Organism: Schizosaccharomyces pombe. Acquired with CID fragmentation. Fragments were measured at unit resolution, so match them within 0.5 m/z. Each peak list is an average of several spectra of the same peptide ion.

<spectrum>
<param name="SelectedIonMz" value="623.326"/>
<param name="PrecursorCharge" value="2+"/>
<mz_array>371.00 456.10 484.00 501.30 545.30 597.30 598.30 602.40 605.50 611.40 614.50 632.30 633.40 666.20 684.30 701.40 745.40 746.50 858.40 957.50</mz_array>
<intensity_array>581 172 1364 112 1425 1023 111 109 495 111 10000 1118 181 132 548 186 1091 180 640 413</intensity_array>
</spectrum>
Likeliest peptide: QC(cam)VLLSPC(cam)LR
Confidence in the match: 99%
PTMs: carbamidomethylation on C2 and carbamidomethylation on C8
Chemical formula: C52H92N16O15S2
Matched intensity: 88%
Bonds covered: 5 of 9
Residues the ladder does not order: Q1-C2, P7-R10
Ions assigned: 371.00 b3-NH3, 501.30 b4, 545.30 y4, 597.30 b5-NH3, 598.30 b5-NH3 13C, 614.50 p-H2O^2+, 632.30 y5, 633.40 y5 13C, 684.30 b6-NH3, 701.40 b6, 745.40 y6, 746.50 y6 13C, 858.40 y7, 957.50 y8